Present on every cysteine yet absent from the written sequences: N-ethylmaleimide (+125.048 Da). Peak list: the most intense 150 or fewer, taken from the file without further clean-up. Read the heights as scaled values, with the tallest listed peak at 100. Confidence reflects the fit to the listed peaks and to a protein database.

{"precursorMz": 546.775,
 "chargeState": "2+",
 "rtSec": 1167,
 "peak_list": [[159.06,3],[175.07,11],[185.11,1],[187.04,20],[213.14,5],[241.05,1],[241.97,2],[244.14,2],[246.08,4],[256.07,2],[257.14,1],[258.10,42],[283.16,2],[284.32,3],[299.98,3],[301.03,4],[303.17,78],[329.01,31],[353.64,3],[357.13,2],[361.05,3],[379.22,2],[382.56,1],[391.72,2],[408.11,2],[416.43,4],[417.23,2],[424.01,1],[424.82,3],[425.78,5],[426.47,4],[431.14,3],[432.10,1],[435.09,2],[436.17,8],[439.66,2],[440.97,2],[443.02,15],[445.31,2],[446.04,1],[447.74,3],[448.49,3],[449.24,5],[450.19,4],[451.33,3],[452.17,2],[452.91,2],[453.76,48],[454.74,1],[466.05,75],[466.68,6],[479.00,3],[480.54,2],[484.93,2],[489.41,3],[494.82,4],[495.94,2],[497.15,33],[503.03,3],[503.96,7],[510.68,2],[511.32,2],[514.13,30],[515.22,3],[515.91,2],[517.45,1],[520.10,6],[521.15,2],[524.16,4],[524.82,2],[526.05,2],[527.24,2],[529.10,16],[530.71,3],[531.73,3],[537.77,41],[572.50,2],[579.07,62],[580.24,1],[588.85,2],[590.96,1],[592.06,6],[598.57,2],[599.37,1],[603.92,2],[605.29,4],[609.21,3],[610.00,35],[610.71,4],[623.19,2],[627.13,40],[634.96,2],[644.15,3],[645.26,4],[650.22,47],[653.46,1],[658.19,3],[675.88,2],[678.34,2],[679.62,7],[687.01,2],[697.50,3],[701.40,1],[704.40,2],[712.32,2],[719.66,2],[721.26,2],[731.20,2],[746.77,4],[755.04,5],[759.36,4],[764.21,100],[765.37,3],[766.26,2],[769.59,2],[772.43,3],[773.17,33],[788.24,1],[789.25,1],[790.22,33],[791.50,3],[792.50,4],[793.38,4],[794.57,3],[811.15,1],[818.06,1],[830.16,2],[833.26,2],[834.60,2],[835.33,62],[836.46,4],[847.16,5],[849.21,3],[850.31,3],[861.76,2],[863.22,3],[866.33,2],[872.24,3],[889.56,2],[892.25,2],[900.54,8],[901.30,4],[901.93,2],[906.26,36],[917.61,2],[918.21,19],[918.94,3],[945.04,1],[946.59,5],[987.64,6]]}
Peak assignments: 175.07 (y1 +R), 246.08 (y2 +A), 303.17 (y3 +G), 466.05 (y4 +Y), 579.07 (y5 +L), 650.22 (y6 +A), 764.21 (y7 +N), 835.33 (y8 +A), 906.26 (y9 +A), 453.76 (y9²⁺), 187.04 (b2 +DA), 258.10 (b3 +A), 329.01 (b4 +A), 443.02 (b5 +N), 514.13 (b6 +A), 627.13 (b7 +L), 790.22 (b8 +Y), 918.21 (b10 +GA), 609.21 (b7-H2O), 301.03 (a4), 537.77 (prec-H2O²⁺), 515.22 (b6 isotope), 580.24 (y5 isotope), 765.37 (y7 isotope), 836.46 (y8 isotope)
Suggested sequence: DAAANALYGAR
Chance of being right: 0.99
Runners-up: -
Molecular formula: C46H73N15O16 | Calculated monoisotopic mass: 1091.5360 Da | Intensity explained: 64% | Backbone bonds with an ion: 9 of 10

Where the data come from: Proteolytic enzyme: trypsin. Fragmentation was carried out by CID, with Orbitrap Fusion Lumos as the instrument. The fragment scans are low resolution (about ±0.5 m/z).